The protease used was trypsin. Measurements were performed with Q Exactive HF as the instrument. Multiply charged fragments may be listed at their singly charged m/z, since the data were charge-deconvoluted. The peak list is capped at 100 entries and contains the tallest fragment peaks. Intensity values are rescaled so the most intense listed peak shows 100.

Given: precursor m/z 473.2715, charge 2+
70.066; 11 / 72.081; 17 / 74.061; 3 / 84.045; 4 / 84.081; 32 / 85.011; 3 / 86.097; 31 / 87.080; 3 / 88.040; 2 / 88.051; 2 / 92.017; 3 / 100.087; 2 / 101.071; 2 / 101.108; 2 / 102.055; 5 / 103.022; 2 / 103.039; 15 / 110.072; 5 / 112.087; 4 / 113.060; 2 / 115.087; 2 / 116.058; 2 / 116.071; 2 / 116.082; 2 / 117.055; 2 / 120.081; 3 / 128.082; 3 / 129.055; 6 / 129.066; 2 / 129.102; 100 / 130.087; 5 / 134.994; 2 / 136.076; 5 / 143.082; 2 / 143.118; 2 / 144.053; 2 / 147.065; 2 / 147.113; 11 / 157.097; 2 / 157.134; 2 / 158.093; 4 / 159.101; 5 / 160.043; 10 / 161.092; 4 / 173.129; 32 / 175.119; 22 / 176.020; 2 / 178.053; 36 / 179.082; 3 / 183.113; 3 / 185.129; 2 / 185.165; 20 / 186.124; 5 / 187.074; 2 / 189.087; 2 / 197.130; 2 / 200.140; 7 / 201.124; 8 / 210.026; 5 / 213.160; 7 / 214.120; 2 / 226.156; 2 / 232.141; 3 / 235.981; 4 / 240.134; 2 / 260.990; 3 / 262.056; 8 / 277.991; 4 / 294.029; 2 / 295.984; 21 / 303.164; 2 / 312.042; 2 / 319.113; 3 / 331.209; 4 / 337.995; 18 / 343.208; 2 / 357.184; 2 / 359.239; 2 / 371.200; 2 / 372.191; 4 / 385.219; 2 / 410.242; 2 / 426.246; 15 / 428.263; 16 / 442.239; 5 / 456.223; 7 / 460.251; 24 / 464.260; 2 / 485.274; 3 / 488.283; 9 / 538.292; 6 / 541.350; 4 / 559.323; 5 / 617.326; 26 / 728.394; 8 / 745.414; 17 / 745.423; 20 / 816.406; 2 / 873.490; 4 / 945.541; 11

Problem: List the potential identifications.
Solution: {"SLKEEIAR": "99%"}

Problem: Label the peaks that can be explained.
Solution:
84.045 → immonium E-H2O
84.081 → immonium K-NH3
86.097 → immonium L/I
101.108 → immonium K
102.055 → immonium E
112.087 → immonium R-NH3
158.093 → y1-NH3
173.129 → a2
175.119 → y1
183.113 → b2-H2O
201.124 → b2
359.239 → y3
488.283 → y4
617.326 → y5
728.394 → y6-NH3
745.423 → y6
945.541 → p

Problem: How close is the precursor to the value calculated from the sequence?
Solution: The error is -0.7 ppm relative to the theoretical m/z of 473.2718.